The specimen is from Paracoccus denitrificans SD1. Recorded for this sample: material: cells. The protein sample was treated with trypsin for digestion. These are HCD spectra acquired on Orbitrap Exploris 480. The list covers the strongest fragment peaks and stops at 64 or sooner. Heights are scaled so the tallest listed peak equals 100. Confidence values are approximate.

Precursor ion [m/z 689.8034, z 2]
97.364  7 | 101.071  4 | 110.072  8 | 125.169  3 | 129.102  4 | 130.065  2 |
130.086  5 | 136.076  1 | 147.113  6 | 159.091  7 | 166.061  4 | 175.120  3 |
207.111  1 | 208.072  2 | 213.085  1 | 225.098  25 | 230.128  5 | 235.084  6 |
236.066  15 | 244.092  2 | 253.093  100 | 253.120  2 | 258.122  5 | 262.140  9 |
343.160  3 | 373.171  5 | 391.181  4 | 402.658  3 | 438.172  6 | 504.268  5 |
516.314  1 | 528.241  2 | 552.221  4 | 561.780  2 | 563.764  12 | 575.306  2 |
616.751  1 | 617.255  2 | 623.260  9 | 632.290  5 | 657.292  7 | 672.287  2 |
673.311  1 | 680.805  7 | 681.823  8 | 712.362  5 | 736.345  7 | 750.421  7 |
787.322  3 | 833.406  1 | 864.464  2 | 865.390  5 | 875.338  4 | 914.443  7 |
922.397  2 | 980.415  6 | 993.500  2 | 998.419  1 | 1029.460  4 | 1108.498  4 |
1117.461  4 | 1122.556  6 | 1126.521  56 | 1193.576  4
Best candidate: DHPDMAHAIEDK [very strong]
Formula: C57H87N17O21S | Precursor mass error: -4.4 ppm | Bond coverage: 10 of 11 | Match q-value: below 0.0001 | Protein match: Protein RecA (recA, P95469) | Organism: Paracoccus denitrificans | Precursor neutral mass: 1377.592 Da | Residues whose order the peaks leave open: M5-A6
What each peak is:
y1 147.113
y2 262.140
y3 391.181
y4 504.268
y5 575.306
y6 712.362
y8 914.443
y9 1029.460
y10 1126.521
y10++ 563.764
y11++ 632.290
b2 253.093
b7++ 402.658
b8 875.338
b8++ 438.172
b10 1117.461
b11++ 616.751
y1-H2O 129.102
y1-NH3 130.086
y3-H2O 373.171
y10-H2O 1108.498
b2-H2O 235.084
a2 225.098
p-H2O++ 680.805
PD internal 213.085
PDMAH internal 552.221
PDMAHA internal 623.260
Imm-H 110.072
b11++ M+1 617.255
Probable second peptide in the scan: WAEENPHLQQK [z=2] - b2 258.122, y4 516.314, y6 750.421, y7 864.464, y9 1122.556